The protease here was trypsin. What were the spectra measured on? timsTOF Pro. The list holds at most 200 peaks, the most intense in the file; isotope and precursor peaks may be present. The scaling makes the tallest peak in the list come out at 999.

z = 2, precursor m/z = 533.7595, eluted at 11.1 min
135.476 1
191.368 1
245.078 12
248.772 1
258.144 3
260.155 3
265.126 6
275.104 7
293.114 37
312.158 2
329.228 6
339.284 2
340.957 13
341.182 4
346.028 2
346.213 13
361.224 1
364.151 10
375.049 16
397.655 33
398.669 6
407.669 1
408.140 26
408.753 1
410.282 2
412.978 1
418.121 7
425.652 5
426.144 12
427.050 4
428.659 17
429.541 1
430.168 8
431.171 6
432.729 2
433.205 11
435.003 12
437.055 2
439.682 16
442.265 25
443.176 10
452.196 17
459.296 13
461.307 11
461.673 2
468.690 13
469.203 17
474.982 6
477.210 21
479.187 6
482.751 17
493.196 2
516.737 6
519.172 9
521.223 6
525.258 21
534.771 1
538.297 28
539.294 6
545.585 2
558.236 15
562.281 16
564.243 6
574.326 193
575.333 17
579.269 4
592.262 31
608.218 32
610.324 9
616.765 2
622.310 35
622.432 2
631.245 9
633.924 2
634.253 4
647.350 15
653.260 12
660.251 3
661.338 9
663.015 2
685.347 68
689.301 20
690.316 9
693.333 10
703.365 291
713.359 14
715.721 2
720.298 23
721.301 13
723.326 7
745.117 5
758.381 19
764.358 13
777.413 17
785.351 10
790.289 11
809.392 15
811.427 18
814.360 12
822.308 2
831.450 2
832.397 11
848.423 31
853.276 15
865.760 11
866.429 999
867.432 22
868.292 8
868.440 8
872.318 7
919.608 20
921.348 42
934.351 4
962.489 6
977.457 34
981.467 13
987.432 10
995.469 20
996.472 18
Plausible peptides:
  AEYEERAAK, highly likely
PTMs: none; Elemental formula: C45H71N13O17; Calculated monoisotopic mass: 1065.5091 Da; Mass error: -4.3 ppm; Measured neutral mass: 1065.504 Da
What each peak is: b3 at 364.15, b8-NH3^2+ at 452.20, y5 at 574.33, y5 M+1 at 575.33, y6 at 703.37, y7-H2O at 848.42, y7 at 866.43, y7 M+1 at 867.43, y7 M+2 at 868.44, y8-H2O at 977.46, y8 at 995.47, y8 M+1 at 996.47